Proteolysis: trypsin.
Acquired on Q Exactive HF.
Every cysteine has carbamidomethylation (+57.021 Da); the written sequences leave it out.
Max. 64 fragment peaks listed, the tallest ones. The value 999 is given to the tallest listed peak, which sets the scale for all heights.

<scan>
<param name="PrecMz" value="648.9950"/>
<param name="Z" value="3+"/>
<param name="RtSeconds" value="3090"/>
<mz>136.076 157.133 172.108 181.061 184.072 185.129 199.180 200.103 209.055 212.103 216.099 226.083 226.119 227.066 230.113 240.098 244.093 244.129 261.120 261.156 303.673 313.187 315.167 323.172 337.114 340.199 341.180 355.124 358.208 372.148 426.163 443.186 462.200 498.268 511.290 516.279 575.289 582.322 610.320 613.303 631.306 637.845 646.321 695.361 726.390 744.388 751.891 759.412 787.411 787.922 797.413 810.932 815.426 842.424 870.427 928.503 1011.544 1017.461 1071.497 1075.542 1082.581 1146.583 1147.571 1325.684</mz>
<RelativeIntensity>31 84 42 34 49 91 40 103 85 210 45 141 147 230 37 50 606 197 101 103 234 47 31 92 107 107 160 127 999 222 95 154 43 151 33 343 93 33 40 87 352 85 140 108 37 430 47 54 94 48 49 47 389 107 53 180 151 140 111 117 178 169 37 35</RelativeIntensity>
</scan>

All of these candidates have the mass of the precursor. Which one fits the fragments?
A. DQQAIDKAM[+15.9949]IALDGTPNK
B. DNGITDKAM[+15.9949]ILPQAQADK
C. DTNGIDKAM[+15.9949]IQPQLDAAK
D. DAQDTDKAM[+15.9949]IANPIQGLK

A, namely DQQAIDKAM[+15.9949]IALDGTPNK. Ion matches (b and y): 18 for A, 1 for B, 0 for C and 0 for D.

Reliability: confident, 99%
Annotated peaks: internal AI-CO at 157.133, internal QA-CO at 172.108, internal AI at 185.129, internal QA at 200.103, internal PN at 212.103, a2+ at 216.099, b2-H2O+ at 226.083, b2-NH3+ at 227.066, b2+ at 244.093, y2-NH3+ at 244.129, y2+ at 261.156, internal QAI at 313.187, internal DKA at 315.167, y3-H2O+ at 340.199, y3-NH3+ at 341.180, b3-NH3+ at 355.124, y3+ at 358.208, b3+ at 372.148, b4-NH3+ at 426.163, b4+ at 443.186, internal DKAM[+15.9949] at 462.200, y5-H2O+ at 498.268, y5+ at 516.279, y6-H2O+ at 613.303, y6+ at 631.306, y12++ at 637.845, y13++ at 695.361, y7-H2O+ at 726.390, y7+ at 744.388, y14++ at 751.891, y15++ at 787.411, y8-H2O+ at 797.413, y8+ at 815.426, y16-H2O++ at 842.424, b8+ at 870.427, y9+ at 928.503, y10-CH4SO+ at 1011.544, b9+ at 1017.461, y10+ at 1075.542, y11-CH4SO+ at 1082.581, y11+ at 1146.583